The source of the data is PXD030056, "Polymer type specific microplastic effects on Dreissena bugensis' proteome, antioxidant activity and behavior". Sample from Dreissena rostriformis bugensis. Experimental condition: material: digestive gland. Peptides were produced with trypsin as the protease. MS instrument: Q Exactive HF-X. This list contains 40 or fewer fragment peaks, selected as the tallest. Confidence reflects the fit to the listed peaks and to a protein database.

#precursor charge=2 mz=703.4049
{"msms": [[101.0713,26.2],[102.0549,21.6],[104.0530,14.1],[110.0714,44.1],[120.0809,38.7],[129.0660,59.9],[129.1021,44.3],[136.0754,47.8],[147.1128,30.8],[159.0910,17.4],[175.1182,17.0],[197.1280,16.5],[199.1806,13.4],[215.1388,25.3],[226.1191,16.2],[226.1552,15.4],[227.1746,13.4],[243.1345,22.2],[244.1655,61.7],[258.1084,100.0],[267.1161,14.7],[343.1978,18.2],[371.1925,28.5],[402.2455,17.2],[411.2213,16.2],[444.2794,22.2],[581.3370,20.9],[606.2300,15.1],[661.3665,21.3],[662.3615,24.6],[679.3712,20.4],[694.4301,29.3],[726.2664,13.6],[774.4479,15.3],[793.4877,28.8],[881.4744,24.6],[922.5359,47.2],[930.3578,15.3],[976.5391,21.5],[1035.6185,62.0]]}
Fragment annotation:
- 147.1128: y(1) +K
- 244.1655: y(2) +P
- 444.2794: y(4) +SL
- 581.3370: y(5) +H
- 694.4301: y(6) +L
- 793.4877: y(7) +V
- 922.5359: y(8) +E
- 1035.6185: y(9) +L
- 129.0660: b(2) +GA
- 258.1084: b(3) +E
- 371.1925: b(4) +I
- 129.1021: y(1)-H2O
- 226.1552: y(2)-H2O
- 101.0713: a(2)
- 343.1978: a(4)
- 199.1806: internal IL-CO
- 215.1388: internal EI-CO
- 227.1746: internal IL
- 243.1345: internal EI
- 102.0549: imm(E)
- 110.0714: imm(H)
Proposed sequence: GAEILEVLHSLPK
Probability: 0.99
Also possible: none found
Molecular formula: C64H108N16O19 | Share of listed intensity explained: 65% | Backbone bonds with an ion: 10 of 12 | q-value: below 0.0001 | Order taken from the database: G1-A2, S10-L11